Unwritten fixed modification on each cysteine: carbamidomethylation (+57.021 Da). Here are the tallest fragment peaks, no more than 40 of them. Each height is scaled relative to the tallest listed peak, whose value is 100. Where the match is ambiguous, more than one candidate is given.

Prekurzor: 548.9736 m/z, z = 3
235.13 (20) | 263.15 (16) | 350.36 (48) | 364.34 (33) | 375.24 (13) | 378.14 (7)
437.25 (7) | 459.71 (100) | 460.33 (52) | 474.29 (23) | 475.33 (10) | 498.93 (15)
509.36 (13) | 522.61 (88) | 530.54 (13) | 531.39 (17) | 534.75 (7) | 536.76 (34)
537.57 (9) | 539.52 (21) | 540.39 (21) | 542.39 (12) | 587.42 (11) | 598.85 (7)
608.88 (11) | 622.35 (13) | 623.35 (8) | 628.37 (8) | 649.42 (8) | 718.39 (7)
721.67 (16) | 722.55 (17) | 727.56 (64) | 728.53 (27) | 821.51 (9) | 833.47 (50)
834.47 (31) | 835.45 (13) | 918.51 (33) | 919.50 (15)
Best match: FRKPVVPGDVLMMR
Est. probability: 0.90
Chemical formula: C74H125N21O17S2
Source protein: 3-hydroxyacyl-[acyl-carrier-protein] dehydratase (CHLRE_03g208050v5, A0A2K3DYV4)
Location: 147-160
Species: Chlamydomonas reinhardtii
Measured neutral mass: 1643.899 Da
Labelled peaks:
y3: 437.25
y5: 649.42
y7: 821.51
y8: 918.51
y8^2: 459.71
y9^2: 509.36
b5: 628.37
b6: 727.56
b6^2: 364.34
b9^2: 498.93
b10-H2O^2: 539.52
b6 iso1: 728.53
y8 iso1: 919.50

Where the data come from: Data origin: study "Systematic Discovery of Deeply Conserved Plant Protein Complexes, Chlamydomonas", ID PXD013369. Species sampled: Chlamydomonas reinhardtii. Recorded for this sample: run type: fraction series; strain: UTEX 2337 (cell wall-less); material: whole cells; extract: nuclear extract (CelLytic PN kit); method: size exclusion fractionation (BioSep-SEC-s4000), Orbitrap Fusion; fraction: 27. Proteins were proteolysed with trypsin. Fragment tolerance: 0.5 m/z.